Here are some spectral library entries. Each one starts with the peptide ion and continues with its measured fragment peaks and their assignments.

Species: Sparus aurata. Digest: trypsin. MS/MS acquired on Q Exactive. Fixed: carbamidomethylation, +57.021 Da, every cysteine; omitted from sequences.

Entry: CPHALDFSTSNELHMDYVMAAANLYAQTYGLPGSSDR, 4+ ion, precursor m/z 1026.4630
283.139 5
318.110 25
431.194 6
466.185 4 b4
521.231 5 y5
601.255 6 y6-17
603.284 5
608.268 6
618.281 100 y6
706.636 5 b18(3+)
731.365 12 y7
750.318 4 b19(3+)
773.997 8 b20(3+)
788.386 45 y8
797.676 4 b21(3+)
799.845 6
811.371 4
879.377 6
881.374 6
897.062 8 b24(3+)
897.393 14 b24(3+) iso1
928.383 7
930.909 10
951.448 30 y9
996.422 8
1008.483 4
1009.917 15 b17(2+)
1030.492 4
1031.948 5
1051.450 4
1052.496 20 y10
1059.452 40 b18(2+)
1067.461 5
1081.512 7
1103.483 5
1124.970 13 b19(2+)
1160.494 26 b20(2+)
1162.540 6
1163.528 6 y11-17
1180.555 15 y11
1196.009 8 b21(2+)
1196.506 14 b21(2+) iso1
1216.552 7
1217.552 7
1231.521 8 b22(2+)
1234.587 5
1238.604 5
1251.590 23 y12
1267.530 5
1272.617 6
1288.542 11 b23(2+)
1289.613 5
1296.130 4
1324.641 5
1325.143 10
1336.130 4
1336.606 4
1343.656 5
1344.656 6
1345.084 6 b24(2+)
1345.588 12 b24(2+) iso1
1414.656 18 y13
1462.636 6
1513.762 7
Confidence in the match: very strong